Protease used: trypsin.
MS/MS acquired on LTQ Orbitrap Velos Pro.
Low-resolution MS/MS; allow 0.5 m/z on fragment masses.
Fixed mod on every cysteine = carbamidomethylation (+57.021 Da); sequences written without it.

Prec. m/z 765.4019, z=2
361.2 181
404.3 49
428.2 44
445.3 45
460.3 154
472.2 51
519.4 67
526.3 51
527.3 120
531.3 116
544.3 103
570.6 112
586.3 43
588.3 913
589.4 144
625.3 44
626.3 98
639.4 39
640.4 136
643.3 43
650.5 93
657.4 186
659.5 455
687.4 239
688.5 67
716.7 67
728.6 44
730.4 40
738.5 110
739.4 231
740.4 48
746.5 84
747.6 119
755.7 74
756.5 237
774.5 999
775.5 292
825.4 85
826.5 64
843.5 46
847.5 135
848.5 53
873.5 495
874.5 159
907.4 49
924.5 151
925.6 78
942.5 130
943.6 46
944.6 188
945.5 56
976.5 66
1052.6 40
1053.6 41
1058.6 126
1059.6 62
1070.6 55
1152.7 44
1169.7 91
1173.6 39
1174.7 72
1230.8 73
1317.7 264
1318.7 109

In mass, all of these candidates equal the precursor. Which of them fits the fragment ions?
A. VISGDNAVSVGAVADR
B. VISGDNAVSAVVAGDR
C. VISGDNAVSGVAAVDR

Which one? A, VISGDNAVSVGAVADR. The b and y ion matches total 21 for A, 14 for B and 17 for C.

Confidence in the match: 99%
Peak assignments: 361.2 -> y3 +ADR, 460.3 -> y4 +V, 531.3 -> y5 +A, 588.3 -> y6 +G, 687.4 -> y7 +V, 774.5 -> y8 +S, 873.5 -> y9 +V, 944.6 -> y10 +A, 1058.6 -> y11 +N, 1173.6 -> y12 +D, 1230.8 -> y13 +G, 1317.7 -> y14 +S, 659.5 -> y14 2+, 472.2 -> b5, 586.3 -> b6 +N, 657.4 -> b7 +A, 843.5 -> b9 +VS, 942.5 -> b10 +V, 1070.6 -> b12 +GA, 1169.7 -> b13 +V, 650.5 -> y14-H2O 2+, 639.4 -> b7-H2O, 640.4 -> b7-NH3, 738.5 -> b8-H2O, 739.4 -> b8-NH3, 825.4 -> b9-H2O, 924.5 -> b10-H2O, 1052.6 -> b12-H2O, 1053.6 -> b12-NH3, 1152.7 -> b13-NH3, 589.4 -> y6 isotope, 688.5 -> y7 isotope, 740.4 -> b8-NH3 isotope, 775.5 -> y8 isotope, 874.5 -> y9 isotope, 943.6 -> b10 isotope, 945.5 -> y10 isotope, 1059.6 -> y11 isotope, 1318.7 -> y14 isotope